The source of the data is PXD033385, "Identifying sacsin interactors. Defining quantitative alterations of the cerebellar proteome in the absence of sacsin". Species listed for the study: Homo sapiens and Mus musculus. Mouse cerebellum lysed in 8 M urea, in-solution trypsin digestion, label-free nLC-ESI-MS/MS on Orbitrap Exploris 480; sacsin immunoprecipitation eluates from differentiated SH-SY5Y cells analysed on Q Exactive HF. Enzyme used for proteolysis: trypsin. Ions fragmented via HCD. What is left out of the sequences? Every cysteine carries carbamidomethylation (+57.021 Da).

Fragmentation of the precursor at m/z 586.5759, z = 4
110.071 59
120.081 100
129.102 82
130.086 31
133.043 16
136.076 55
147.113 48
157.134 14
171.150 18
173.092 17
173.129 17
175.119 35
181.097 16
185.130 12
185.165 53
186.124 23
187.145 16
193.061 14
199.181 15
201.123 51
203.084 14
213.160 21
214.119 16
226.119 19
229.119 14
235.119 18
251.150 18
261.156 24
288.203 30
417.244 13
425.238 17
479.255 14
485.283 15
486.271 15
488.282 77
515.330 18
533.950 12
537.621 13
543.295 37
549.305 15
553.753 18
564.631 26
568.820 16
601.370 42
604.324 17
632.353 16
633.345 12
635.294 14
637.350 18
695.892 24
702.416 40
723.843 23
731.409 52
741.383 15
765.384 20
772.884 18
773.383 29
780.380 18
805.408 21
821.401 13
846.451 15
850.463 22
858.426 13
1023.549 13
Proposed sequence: RTKDDLEVIHLIEEHQLVR
Assignment confidence: 0.90
Other possibilities: nothing close
Mods: none | Calculated mass: 2342.2706 Da | Neutral mass: 2342.274 Da
Explained peaks: 110.071 imm(H), 175.119 y1, 425.238 y10^3, 479.255 b8^2, 515.330 y4, 564.631 b14^3, 568.820 y9^2, 604.324 b10^2, 637.350 y10^2, 846.451 b14^2, 858.426 b7, 1023.549 y8